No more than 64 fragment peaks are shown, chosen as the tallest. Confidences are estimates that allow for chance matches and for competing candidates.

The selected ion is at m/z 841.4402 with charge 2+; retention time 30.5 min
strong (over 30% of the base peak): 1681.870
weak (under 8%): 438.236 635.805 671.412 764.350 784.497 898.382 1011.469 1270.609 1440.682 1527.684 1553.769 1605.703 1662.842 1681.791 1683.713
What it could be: {"KLQTSLISEEDYQK": "90%"}
Modifications: none
Elemental formula: C73H120N18O27
Calculated mass: 1680.8570 Da
Error: +5.2 ppm
Matched intensity: 86%
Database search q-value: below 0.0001
Assignments: y3 438.236, y7 898.382, y8 1011.469, y12 1440.682, y13 1553.769, b6 671.412, b7 784.497, prec 1681.870

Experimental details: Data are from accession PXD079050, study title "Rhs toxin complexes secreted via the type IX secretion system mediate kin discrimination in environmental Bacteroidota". Source organism: Chryseobacterium nematophagum. Recorded for this sample: material: culture supernatant (secreted proteins); time: overnight culture; extract: TCA precipitation. Cleavage enzyme: trypsin. The mass spectrometer used for acquisition was timsTOF HT.